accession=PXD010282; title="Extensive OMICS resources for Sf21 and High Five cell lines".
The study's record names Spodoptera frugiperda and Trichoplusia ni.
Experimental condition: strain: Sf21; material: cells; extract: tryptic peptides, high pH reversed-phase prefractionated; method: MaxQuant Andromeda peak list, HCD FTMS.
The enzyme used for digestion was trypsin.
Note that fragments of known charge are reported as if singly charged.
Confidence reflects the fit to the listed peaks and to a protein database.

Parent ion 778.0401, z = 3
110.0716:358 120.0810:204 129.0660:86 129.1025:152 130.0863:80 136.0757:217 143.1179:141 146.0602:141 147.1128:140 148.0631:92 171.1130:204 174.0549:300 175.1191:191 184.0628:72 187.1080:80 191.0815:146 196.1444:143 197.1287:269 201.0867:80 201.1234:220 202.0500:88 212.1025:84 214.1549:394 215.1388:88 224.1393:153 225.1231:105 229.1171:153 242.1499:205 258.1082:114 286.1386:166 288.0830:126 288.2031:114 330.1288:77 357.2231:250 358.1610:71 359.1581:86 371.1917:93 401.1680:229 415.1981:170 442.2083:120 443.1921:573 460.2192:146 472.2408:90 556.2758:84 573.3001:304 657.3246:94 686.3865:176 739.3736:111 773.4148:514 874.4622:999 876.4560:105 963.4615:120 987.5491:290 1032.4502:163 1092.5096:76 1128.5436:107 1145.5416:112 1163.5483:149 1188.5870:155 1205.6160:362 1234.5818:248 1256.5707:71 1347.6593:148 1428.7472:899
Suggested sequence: LGDDVDLEQIAAESHGHVGADLA (fairly high)
Mods: none; Molecular formula: C98H154N28O38; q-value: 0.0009; Order not shown by the fragments: L1-G2, V5-Q9, S14-H15, G16-A23
Fragment assignments: 110.0716 = Imm-H, 1234.5818 = y13+, 401.1680 = b4+, 171.1130 = b2+, 286.1386 = b3+, 1163.5483 = y12+, 1347.6593 = y14+, 143.1179 = a2+, 963.4615 = y10+, 1145.5416 = y12-H2O+, 739.3736 = y8+, 371.1917 = y4-H2O+, 1092.5096 = y11+